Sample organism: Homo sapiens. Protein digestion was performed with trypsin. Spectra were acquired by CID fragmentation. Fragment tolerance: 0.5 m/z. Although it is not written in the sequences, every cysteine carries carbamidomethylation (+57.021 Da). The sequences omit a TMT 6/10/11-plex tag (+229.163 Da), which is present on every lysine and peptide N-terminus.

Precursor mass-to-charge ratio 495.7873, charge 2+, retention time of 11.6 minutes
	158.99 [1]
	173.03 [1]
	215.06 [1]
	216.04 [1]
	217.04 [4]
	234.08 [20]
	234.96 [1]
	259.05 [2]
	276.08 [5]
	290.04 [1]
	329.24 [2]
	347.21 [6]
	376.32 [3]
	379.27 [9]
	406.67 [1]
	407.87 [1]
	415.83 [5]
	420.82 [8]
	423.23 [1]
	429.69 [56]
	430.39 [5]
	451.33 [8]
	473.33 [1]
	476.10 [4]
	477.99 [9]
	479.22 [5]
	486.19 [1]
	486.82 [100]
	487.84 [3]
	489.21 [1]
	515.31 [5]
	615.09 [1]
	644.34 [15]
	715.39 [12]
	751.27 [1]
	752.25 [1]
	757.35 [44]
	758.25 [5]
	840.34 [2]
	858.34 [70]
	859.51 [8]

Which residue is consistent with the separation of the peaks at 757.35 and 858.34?
Observed 100.99, residue mass 101.05, matched to threonine (T).

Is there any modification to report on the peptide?
No, nothing to report.

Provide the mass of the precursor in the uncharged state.
It is 989.560 Da, since (m/z − 1.00728) × 2 gives that value.

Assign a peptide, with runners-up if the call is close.
VSVELTN - 99%

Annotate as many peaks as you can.
234.08 = y2, 347.21 = y3, 476.10 = y4, 515.31 = b3, 644.34 = b4, 757.35 = b5, 858.34 = b6, 217.04 = y2-NH3, 840.34 = b6-H2O, 486.82 = precursor-H2O^2+, 758.25 = b5 M+1, 859.51 = b6 M+1

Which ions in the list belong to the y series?
y2, y3 and y4.